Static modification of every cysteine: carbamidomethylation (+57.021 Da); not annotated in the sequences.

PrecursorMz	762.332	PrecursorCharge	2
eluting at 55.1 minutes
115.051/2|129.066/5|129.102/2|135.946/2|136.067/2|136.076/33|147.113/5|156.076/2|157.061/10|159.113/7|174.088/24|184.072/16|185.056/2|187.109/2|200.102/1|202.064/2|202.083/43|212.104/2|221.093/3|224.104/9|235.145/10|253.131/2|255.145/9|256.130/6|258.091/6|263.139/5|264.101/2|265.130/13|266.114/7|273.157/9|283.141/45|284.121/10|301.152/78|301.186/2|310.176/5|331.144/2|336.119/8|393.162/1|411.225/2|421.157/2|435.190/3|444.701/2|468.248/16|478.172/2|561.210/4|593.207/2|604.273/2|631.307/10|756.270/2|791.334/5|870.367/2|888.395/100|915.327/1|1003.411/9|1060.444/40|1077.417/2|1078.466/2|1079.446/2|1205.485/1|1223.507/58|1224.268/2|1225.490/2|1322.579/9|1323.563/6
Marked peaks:
y_1 +K	147.11
y_2 +Y	310.18
y_3 +T	411.23
y_4 +G	468.25
y_5 +Y	631.31
y_6 +C	791.33
y_7 +P	888.40
y_7^2+	444.70
y_9 +GD	1060.44
y_10 +Y	1223.51
y_11 +V	1322.58
b_2 +NS	202.08
b_3 +V	301.15
y_1-18	129.10
y_10-18	1205.49
b_2-18	184.07
b_2-17	185.06
b_3-18	283.14
b_3-17	284.12
a_2	174.09
a_3	273.16
internal SV-28	159.11
internal SV	187.11
internal YG	221.09
internal VY-28	235.15
internal PC	258.09
internal VY	263.14
internal YGD	336.12
internal PCY	421.16
internal VYGD	435.19
Y immonium	136.08
Rank 1: NSVYGDPCYGTYK (prob. 99%)
Modifications: only the fixed ones
Theoretical neutral mass: 1522.6398 Da
Backbone bonds with an ion: 10 of 12
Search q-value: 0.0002
Precursor neutral mass: 1522.649 Da

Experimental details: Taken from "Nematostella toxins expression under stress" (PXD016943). Source species: Nematostella vectensis. Recorded for this sample: material: whole polyps (3 females pooled); strain: North Carolina population; treatment: control (20 °C, normal conditions). The digesting enzyme was trypsin. Measured on Q Exactive (HCD).